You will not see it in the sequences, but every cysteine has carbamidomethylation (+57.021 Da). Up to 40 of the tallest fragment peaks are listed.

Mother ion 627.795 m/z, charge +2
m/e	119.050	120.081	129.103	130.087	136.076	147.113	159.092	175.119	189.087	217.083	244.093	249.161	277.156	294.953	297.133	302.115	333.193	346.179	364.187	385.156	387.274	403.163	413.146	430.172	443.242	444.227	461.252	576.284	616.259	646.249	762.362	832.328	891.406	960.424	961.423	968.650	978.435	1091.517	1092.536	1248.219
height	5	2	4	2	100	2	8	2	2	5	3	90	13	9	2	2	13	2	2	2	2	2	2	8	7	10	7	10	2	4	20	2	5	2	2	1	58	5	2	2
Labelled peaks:
m/z 147.113: y1 +K
m/z 333.193: y2 +W
m/z 461.252: y3 +Q
m/z 576.284: y4 +D
m/z 762.362: y5 +W
m/z 891.406: y6 +E
m/z 978.435: y7 +S
m/z 1091.517: y8 +L
m/z 277.156: b2 +YL
m/z 364.187: b3 +S
m/z 129.103: y1-H2O
m/z 130.087: y1-NH3
m/z 443.242: y3-H2O
m/z 444.227: y3-NH3
m/z 960.424: y7-H2O
m/z 346.179: b3-H2O
m/z 249.161: a2
m/z 189.087: int(SE-CO)
m/z 217.083: int(SE)
m/z 244.093: int(DQ)
m/z 302.115: int(WD)
m/z 403.163: int(SEW)
m/z 430.172: int(WDQ)
m/z 136.076: Imm-Y
m/z 159.092: Imm-W
m/z 961.423: y7-H2O 13C
Likeliest peptide: YLSEWDQWK (confident)
Monoisotopic mass: 1253.5717 Da | Cleavages seen: 8 of 8 | Source protein: Transmembrane channel-like protein 7 (TMC7, Q7Z402) | Position in protein: 113-121 | Protein's organism: Homo sapiens | Neutral mass: 1253.575 Da

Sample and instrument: The sample analysed here came from Homo sapiens. Digested with trypsin. Which fragmentation method? HCD.